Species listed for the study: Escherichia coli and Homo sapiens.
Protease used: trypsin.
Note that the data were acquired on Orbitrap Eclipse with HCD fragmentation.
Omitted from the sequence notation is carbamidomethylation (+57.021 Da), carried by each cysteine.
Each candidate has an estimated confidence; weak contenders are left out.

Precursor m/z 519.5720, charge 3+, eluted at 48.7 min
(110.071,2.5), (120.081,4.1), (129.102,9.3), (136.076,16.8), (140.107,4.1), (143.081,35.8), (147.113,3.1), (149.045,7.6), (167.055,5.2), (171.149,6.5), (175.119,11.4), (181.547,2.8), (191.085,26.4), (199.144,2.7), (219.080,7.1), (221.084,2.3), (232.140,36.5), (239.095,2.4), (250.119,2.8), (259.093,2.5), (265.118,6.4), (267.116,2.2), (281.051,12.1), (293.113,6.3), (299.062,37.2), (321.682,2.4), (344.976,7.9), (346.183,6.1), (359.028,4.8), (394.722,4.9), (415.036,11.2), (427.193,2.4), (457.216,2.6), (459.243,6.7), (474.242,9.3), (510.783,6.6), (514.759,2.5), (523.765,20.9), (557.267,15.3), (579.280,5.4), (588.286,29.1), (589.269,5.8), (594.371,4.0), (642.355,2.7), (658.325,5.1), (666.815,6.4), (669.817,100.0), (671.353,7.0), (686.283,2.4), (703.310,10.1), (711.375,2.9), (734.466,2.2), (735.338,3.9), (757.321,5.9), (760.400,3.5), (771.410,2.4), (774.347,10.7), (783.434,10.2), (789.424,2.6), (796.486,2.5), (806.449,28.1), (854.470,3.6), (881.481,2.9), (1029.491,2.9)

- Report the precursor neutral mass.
  1555.694 Da, from (m/z − 1.00728) × 3.

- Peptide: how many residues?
  12 residues in total.

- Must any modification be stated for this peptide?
  No modification to report.

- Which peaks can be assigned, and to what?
  136.076 [imm Y], 175.119 [y1], 191.085 [a2], 219.080 [b2], 394.722 [y6²⁺], 459.243 [y7²⁺], 514.759 [y8-H2O²⁺], 523.765 [y8²⁺], 579.280 [y9-H2O²⁺], 588.286 [y9²⁺], 658.325 [y5-NH3], 669.817 [y10²⁺], 735.338 [y11²⁺], 771.410 [y6-NH3], 1029.491 [y8-NH3]

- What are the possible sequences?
  SMYEEEINETRR
Probability: 0.99
Looks chimeric with: RGIPGLPDGR/2 at m/z 519.30, with 232.140 [y2], 594.371 [b6], 711.375 [y7], 806.449 [b8], 881.481 [y9]